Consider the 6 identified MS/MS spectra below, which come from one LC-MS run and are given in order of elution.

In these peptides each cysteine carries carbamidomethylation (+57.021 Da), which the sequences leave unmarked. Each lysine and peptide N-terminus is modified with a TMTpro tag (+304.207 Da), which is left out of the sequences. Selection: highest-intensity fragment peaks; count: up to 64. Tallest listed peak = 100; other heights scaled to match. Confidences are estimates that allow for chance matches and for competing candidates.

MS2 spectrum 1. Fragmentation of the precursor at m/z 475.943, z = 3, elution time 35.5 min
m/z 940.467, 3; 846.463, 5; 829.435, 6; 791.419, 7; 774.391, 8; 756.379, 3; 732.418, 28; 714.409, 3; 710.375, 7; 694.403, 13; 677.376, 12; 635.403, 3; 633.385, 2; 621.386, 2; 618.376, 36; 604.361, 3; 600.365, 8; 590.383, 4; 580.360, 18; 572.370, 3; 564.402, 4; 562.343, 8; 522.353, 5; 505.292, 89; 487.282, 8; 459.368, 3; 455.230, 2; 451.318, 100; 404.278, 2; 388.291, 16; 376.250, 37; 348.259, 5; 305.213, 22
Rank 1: AELNNEK
How sure: confident
Modified residues: only the fixed ones
Backbone bonds with an ion: 6 of 6
Source protein: AP-2 complex subunit beta (AP2B1, P63010)
Location: 20-26
Fragment matches: 451.32 [y1] | 580.36 [y2] | 694.40 [y3] | 376.25 [b1] | 505.29 [b2] | 618.38 [b3] | 732.42 [b4] | 846.46 [b5] | 677.38 [y3-NH3] | 791.42 [y4-NH3] | 487.28 [b2-H2O] | 600.37 [b3-H2O] | 714.41 [b4-H2O] | 829.44 [b5-NH3] | 348.26 [a1] | 590.38 [a3] | 305.21 [tag ion]

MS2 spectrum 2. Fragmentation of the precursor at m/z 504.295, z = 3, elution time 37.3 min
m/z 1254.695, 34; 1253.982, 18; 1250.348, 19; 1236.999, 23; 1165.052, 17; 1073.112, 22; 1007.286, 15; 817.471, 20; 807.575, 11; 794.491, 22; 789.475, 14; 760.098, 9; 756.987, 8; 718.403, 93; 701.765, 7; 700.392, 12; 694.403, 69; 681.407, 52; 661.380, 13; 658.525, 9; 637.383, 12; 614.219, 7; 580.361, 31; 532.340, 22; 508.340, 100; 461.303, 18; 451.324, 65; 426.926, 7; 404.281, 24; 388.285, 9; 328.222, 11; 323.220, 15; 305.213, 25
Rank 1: VQEGVGEGK
How sure: confident
Modified residues: only the fixed ones
Backbone bonds with an ion: 7 of 8
Source protein: Suppressor of SWI4 1 homolog (PPAN, Q9NQ55)
Location: 286-294
Fragment matches: 508.34 [y2] | 637.38 [y3] | 694.40 [y4] | 404.28 [b1] | 532.34 [b2] | 661.38 [b3] | 718.40 [b4] | 817.47 [b5] | 700.39 [b4-H2O] | 789.48 [a5] | 305.21 [tag ion]

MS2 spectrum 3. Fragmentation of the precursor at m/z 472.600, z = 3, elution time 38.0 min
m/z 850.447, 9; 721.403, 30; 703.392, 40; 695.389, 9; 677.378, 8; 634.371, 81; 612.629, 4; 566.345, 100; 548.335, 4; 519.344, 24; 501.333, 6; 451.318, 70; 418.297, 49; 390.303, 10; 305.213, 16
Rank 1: ITDSEDK
How sure: confident
Modified residues: only the fixed ones
Backbone bonds with an ion: 6 of 6
Source protein: Basigin (BSG, P35613)
Location: 258-264
Fragment matches: 451.32 [y1] | 566.35 [y2] | 695.39 [y3] | 418.30 [b1] | 519.34 [b2] | 634.37 [b3] | 721.40 [b4] | 850.45 [b5] | 548.34 [y2-H2O] | 677.38 [y3-H2O] | 501.33 [b2-H2O] | 703.39 [b4-H2O] | 390.30 [a1] | 305.21 [tag ion]

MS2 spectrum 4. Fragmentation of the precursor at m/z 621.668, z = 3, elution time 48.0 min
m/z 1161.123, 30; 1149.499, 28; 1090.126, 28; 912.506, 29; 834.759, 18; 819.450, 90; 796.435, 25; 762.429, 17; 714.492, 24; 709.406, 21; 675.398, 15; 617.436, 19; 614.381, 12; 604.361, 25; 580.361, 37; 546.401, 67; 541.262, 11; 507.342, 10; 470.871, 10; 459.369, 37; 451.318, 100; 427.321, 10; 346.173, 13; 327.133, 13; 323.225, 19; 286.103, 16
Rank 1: VEAASGFTSEEK
How sure: confident
Modified residues: only the fixed ones
Backbone bonds with an ion: 8 of 11
Source protein: Ubiquitin carboxyl-terminal hydrolase CYLD (CYLD, Q9NQC7)
Location: 669-680
Fragment matches: 451.32 [y1] | 580.36 [y2] | 709.41 [y3] | 796.44 [y4] | 604.36 [b3] | 675.40 [b4] | 762.43 [b5] | 819.45 [b6]

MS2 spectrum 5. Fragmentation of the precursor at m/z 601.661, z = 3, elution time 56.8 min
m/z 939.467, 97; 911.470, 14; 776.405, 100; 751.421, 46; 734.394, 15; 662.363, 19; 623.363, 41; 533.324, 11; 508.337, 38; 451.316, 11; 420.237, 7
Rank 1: DIENYIQDGK
How sure: confident
Modified residues: only the fixed ones
Backbone bonds with an ion: 9 of 9
Source protein: DNA repair protein RAD50 (RAD50, Q92878)
Location: 960-969
Fragment matches: 451.32 [y1] | 508.34 [y2] | 623.36 [y3] | 751.42 [y4] | 420.24 [b1] | 533.32 [b2] | 662.36 [b3] | 776.41 [b4] | 939.47 [b5] | 734.39 [y4-NH3] | 911.47 [a5]

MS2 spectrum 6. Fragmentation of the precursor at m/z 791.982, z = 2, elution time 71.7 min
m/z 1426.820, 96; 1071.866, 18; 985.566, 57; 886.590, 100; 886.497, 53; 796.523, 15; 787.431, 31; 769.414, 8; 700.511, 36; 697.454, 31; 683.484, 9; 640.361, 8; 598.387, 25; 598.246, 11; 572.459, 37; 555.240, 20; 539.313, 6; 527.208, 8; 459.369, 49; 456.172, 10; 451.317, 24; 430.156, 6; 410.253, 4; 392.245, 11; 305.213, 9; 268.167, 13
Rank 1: SFTFVVFK
How sure: probable
Modified residues: only the fixed ones
Backbone bonds with an ion: 7 of 7
Source protein: Carnitine O-palmitoyltransferase 1, liver isoform (CPT1A, P50416)
Location: 456-463
Fragment matches: 451.32 [y1] | 598.39 [y2] | 697.45 [y3] | 796.52 [y4] | 392.25 [b1] | 539.31 [b2] | 640.36 [b3] | 787.43 [b4] | 886.50 [b5] | 985.57 [b6] | 769.41 [b4-H2O] | 305.21 [tag ion]

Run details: The sample was obtained from Homo sapiens. The enzyme used for digestion was trypsin. What were the spectra measured on? Q Exactive.